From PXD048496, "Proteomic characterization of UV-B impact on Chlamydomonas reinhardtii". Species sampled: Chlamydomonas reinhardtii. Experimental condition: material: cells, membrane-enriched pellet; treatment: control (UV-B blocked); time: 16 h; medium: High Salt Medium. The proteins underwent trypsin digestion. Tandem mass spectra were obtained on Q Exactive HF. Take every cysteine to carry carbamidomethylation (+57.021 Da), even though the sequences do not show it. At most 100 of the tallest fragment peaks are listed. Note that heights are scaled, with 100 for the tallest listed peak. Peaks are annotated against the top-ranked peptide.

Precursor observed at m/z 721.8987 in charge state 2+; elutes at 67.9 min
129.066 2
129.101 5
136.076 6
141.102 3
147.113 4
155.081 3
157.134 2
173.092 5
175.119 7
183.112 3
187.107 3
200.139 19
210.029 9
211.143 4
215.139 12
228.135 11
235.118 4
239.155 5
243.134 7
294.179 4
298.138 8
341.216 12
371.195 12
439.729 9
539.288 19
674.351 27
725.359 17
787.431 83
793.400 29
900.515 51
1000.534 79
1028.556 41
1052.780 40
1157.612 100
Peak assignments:
- 155.081: b2-18
- 173.092: b2
- 175.119: y1
- 215.139: int(IE-28)
- 243.134: int(IE)
- 371.195: int(IEQ)
- 674.351: y6
- 787.431: y7
- 900.515: y8
- 1157.612: y10
Best hit: TAIEQLLEVEAAR [firm, 99%]
Molecular formula: C62H107N17O22
Precursor error: +3.6 ppm
Bond coverage: 6 of 12
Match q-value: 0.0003
Residues the ladder does not order: T1-A2, E4-Q5, E8-A12